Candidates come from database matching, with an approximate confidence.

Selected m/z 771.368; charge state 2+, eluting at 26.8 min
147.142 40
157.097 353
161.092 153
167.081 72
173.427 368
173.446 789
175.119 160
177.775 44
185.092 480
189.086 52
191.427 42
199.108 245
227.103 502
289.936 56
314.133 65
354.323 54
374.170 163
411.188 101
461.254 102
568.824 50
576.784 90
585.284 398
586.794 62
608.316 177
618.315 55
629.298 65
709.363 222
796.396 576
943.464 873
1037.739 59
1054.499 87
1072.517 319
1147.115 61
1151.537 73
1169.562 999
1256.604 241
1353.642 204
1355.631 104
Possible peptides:
1. STPSPEFSTFSAQR	99%
PTMs: none
Calculated monoisotopic mass: 1540.7158 Da
Protein's organism: Clostridioides difficile
Peak annotations:
y10 1169.56
y8 943.46
y7 796.40
internal PE 227.10
internal PS 185.09
y10(2+) 585.28
internal PS-28 157.10
y9 1072.52
internal TP 199.11
y11 1256.60
y6 709.36
y12 1353.64
y5 608.32
internal PEF 374.17
y1 175.12
a2 161.09
y4 461.25
internal PSPE 411.19
y9-18 1054.50
y10-18 1151.54
internal PS-18 167.08
internal SPE 314.13
b2 189.09

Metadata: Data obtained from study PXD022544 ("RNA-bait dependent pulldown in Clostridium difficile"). Origin (species): Clostridioides difficile 630. RNA-binding proteins of Clostridium difficile strain 630 were captured from cell lysate with biotinylated bait RNAs on streptavidin beads and identified by mass spectrometry. Experimental condition: strain: 630; material: cell lysate; extract: RNA-bait pull-down eluate (streptavidin beads). Proteins were subjected to digestion with trypsin. MS/MS on Orbitrap Fusion, fragmentation by HCD.